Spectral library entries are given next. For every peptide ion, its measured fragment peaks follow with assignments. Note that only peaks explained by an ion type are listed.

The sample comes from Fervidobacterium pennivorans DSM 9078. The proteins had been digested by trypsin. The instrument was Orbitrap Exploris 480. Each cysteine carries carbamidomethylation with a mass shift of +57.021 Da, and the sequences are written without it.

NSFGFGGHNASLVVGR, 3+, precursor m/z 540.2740
(120.081 : 1.000) [imm. F],
(174.088 : 0.460) [a2],
(175.119 : 0.143) [y1],
(202.082 : 0.295) [b2],
(232.140 : 0.222) [y2],
(252.109 : 0.182) [internal HN],
(331.209 : 0.277) [y3],
(349.150 : 0.190) [b3],
(476.766 : 0.190) [y9^2+],
(533.793 : 0.265) [y11^2+],
(607.325 : 0.234) [y12^2+],
(630.392 : 0.346) [y6],
(635.834 : 0.578) [y13^2+],
(684.406 : 0.268) [y7-NH3],
(701.433 : 0.431) [y7],
(815.470 : 0.569) [y8]
Estimated probability: 0.99

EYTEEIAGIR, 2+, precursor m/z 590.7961
(136.076 : 0.395) [imm. Y],
(175.119 : 0.318) [y1],
(265.118 : 0.959) [a2],
(345.223 : 0.418) [y3],
(416.262 : 0.768) [y4],
(658.392 : 0.540) [y6],
(888.480 : 1.000) [y8]
Estimated probability: 0.99